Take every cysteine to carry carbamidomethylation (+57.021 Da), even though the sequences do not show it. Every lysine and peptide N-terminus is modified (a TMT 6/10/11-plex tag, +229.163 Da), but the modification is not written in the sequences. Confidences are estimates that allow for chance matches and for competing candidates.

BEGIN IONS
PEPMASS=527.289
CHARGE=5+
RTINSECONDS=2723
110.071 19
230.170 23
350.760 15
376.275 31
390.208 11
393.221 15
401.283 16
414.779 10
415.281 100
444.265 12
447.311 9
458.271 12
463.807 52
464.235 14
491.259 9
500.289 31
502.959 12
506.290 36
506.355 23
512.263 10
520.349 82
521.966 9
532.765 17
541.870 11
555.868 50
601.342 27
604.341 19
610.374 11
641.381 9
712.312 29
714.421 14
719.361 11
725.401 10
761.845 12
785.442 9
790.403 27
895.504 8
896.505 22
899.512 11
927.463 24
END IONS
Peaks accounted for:
390.21 y3
491.26 y4
604.34 y5
719.36 y6
790.40 y7
927.46 y8
464.24 y8(2+)
532.77 y9(2+)
712.31 y12(2+)
761.85 y13(2+)
350.76 b2(2+)
415.28 b3(2+)
463.81 b4(2+)
520.35 b5(2+)
555.87 b6(2+)
110.07 Imm-H
230.17 intact tag
Top hit: KLEPLAVDEDHHADLTQSR, near certain, 99%
Intensity explained: 59%
Bond coverage: 13 of 18
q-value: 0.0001
Neutral mass: 2631.409 Da
Order not shown by the fragments: K1-L2, D8-D10, Q17-R19

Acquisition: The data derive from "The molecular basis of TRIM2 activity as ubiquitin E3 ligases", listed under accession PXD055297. Organisms in this study: Homo sapiens and Mus musculus. The proteins were cleaved with trypsin. Fragmentation = HCD.